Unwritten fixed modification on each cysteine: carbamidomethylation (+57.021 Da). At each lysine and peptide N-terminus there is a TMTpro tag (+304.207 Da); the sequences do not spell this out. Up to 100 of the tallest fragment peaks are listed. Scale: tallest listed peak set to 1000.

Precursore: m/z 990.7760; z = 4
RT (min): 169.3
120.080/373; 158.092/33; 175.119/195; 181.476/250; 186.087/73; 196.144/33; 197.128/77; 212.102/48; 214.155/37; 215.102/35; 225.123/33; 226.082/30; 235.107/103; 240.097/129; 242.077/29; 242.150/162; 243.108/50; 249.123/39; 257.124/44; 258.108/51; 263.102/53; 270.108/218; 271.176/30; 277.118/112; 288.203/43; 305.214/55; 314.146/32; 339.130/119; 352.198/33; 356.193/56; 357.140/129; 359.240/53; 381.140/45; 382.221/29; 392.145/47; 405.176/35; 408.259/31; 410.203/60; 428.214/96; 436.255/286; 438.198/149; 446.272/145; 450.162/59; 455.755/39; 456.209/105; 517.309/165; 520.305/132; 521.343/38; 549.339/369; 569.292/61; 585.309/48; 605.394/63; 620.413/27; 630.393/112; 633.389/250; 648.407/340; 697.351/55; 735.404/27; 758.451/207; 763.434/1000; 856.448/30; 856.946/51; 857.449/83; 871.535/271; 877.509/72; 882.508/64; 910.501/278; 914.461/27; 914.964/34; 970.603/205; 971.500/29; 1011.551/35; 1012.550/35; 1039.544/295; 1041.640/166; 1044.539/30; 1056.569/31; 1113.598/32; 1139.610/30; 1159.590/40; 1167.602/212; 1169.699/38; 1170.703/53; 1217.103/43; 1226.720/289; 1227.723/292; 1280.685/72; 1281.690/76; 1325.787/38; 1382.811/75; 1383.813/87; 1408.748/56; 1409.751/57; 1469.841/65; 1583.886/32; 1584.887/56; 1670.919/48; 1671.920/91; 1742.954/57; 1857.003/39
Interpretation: MLVDFEQLQPGDSVIQNASNSGVGQAVIQIASALR
Conf.: confident
Elemental formula: C165[13C]7H284N46[15N]2O56S
Theoretical neutral mass: 3959.0747 Da
Mass error: +0.0 ppm
Bonds covered: 26 of 34
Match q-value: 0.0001
Organism: Mus musculus
Order taken from the database: P10-A18
Fragment ions:
* 175.119 = y1
* 288.203 = y2
* 359.240 = y3
* 446.272 = y4
* 517.309 = y5
* 630.393 = y6
* 758.451 = y7
* 871.535 = y8
* 970.603 = y9
* 1041.640 = y10
* 1169.699 = y11
* 1226.720 = y12
* 1325.787 = y13
* 1382.811 = y14
* 1469.841 = y15
* 1583.886 = y16
* 1670.919 = y17
* 436.255 = b1
* 549.339 = b2
* 648.407 = b3
* 763.434 = b4
* 910.501 = b5
* 1039.544 = b6
* 1167.602 = b7
* 1280.685 = b8
* 1408.748 = b9
* 158.092 = y1-17
* 271.176 = y2-17
* 408.259 = a1
* 521.343 = a2
* 620.413 = a3
* 882.508 = a5
* 1011.551 = a6
* 1139.610 = a7
* 186.087 = int NA
* 214.155 = int QL-28
* 215.102 = int VD
* 235.107 = int DF-28
* 240.097 = int EQ-18
* 242.150 = int QL
* 243.108 = int QN
* 249.123 = int FE-28
* 257.124 = int GQA
* 258.108 = int EQ
* 263.102 = int DF
* 270.108 = int PGD
* 277.118 = int FE
* 314.146 = int QNA
* 356.193 = int IQN
* 357.140 = int PGDS
* 392.145 = int DFE
* 405.176 = int FEQ
* 456.209 = int PGDSV
* 569.292 = int PGDSVI
* 120.080 = imm F
* 305.214 = intact tag
* 1012.550 = a6 13C
* 1170.703 = y11 13C
* 1227.723 = y12 13C
* 1281.690 = b8 13C
* 1383.813 = y14 13C
* 1409.751 = b9 13C
* 1584.887 = y16 13C
* 1671.920 = y17 13C

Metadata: Organisms in this study: Homo sapiens and Mus musculus. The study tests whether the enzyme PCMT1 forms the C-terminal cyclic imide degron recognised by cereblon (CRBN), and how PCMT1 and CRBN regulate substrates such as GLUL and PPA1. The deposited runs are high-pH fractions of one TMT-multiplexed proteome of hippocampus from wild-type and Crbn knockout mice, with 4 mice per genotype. Sample conditions: run type: fraction series; material: hippocampus; tmt channels: wild type and Crbn knockout mice (4 each); fraction: 7. The proteins were cleaved with trypsin. Setup: Orbitrap Eclipse, HCD.